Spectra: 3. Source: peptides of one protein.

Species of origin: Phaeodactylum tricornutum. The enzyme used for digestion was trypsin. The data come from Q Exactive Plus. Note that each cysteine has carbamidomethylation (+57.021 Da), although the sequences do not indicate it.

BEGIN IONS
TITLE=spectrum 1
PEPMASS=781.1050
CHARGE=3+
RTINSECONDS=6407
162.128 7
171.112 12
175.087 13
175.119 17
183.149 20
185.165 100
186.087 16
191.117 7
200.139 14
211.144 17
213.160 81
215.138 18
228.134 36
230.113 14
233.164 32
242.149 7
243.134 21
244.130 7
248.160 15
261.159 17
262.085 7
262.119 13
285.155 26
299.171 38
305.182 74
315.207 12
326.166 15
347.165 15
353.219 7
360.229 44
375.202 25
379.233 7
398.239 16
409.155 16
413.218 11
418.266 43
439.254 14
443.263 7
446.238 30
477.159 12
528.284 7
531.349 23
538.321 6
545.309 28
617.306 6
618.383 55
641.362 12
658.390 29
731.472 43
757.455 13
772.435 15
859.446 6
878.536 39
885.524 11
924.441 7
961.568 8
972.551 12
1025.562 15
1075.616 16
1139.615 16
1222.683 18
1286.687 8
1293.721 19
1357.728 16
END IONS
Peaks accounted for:
y2: 248.16
y3: 305.18
y4: 418.27
y5: 531.35
y6: 618.38
y7: 731.47
y8: 878.54
y9: 1025.56
y10: 1139.62
y11: 1286.69
y12: 1357.73
b2: 213.16
b3: 360.23
b6: 658.39
b7: 757.46
b8: 885.52
y9-CH4SO: 961.57
y10-CH4SO: 1075.62
y11-CH4SO: 1222.68
y12-CH4SO: 1293.72
b6-NH3: 641.36
a2: 185.17
int(AV): 171.11
int(NA): 186.09
int(IN-CO): 200.14
int(IN): 228.13
int(FI-CO): 233.16
int(FI): 261.16
int(NM[+15.9949]): 262.09
int(FN): 262.12
int(NAV): 285.16
int(INA): 299.17
int(FIN): 375.20
int(INAV): 398.24
int(FNM[+15.9949]): 409.16
int(FINA): 446.24
Candidates: {"LVFINAVQVAFNM[+15.9949]FLSLIGTK": "firm, 99%"}

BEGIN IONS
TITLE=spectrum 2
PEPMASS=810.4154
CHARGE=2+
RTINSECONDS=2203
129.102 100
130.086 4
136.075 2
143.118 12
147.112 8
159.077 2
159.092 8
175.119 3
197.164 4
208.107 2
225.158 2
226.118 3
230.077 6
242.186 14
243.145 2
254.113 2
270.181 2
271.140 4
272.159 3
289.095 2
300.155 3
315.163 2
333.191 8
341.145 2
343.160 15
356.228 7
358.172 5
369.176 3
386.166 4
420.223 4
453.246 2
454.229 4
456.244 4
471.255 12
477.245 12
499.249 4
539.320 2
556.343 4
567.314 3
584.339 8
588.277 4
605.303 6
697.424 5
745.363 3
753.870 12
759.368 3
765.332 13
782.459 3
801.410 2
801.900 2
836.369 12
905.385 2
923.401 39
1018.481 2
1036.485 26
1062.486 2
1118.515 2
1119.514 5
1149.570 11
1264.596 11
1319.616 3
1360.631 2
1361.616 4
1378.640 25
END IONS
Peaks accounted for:
y1: 147.11
y2: 333.19
y3: 420.22
y4: 477.25
y5: 605.30
y6: 765.33
y7: 836.37
y8: 923.40
y9: 1036.49
y10: 1149.57
y11: 1264.60
y12: 1378.64
y13++: 753.87
b2: 242.19
b3: 356.23
b4: 471.26
b5: 584.34
b6: 697.42
y1-H2O: 129.10
y1-NH3: 130.09
y5-NH3: 588.28
y8-H2O: 905.39
y9-H2O: 1018.48
y12-H2O: 1360.63
y12-NH3: 1361.62
y13-NH3++: 745.36
b2-NH3: 225.16
b4-H2O: 453.25
b4-NH3: 454.23
b5-NH3: 567.31
a5: 556.34
prec-H2O++: 801.41
prec-NH3++: 801.90
int(SA): 159.08
int(ND): 230.08
int(KN): 243.15
int(LSA): 272.16
int(CQ): 289.10
int(NDL): 343.16
int(KND): 358.17
int(NDLL): 456.24
imm. W: 159.09
Candidates: {"IKNDLLSACQGSWK": "firm, 99%"}

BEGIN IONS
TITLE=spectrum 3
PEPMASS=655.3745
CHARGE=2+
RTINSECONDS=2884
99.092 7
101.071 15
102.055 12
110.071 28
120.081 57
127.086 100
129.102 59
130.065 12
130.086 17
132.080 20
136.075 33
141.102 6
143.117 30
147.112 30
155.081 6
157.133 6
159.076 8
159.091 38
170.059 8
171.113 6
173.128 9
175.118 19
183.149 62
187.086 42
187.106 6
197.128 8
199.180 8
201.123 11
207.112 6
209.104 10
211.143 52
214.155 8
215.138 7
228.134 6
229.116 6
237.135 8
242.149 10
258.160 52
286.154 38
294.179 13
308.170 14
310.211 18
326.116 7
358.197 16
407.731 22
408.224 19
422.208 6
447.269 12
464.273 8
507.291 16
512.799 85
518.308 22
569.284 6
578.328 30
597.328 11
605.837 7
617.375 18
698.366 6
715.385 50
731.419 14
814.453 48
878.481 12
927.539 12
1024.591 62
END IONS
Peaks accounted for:
y1: 147.11
y2: 294.18
y3: 408.22
y4: 507.29
y5: 578.33
y6: 715.39
y6++: 358.20
y7: 814.45
y7++: 407.73
y8: 927.54
y8++: 464.27
y9: 1024.59
y9++: 512.80
y10++: 605.84
b2: 286.15
y1-H2O: 129.10
y1-NH3: 130.09
y6-NH3: 698.37
y10-NH3++: 597.33
a2: 258.16
int(AV-CO): 143.12
int(AV): 171.11
int(PI-CO): 183.15
int(HA): 209.10
int(PI): 211.14
int(VH): 237.14
int(VHA): 308.17
int(PIV): 310.21
int(PIVH): 447.27
int(PIVHA): 518.31
int(PIVHAV): 617.38
imm. H: 110.07
imm. F: 120.08
imm. W: 159.09
Candidates: {"VWPIVHAVNFK": "firm, 99%"}

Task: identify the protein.
Uncharacterized protein (PTTT1_LOCUS11382, A0A8J9S2M5).

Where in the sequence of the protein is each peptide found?
IKNDLLSACQGSWK (74-87), VWPIVHAVNFK (88-98), LVFINAVQVAFNMFLSLIGTK (106-126).

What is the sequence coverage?
Coverage: 46 of 126 residues, 37%.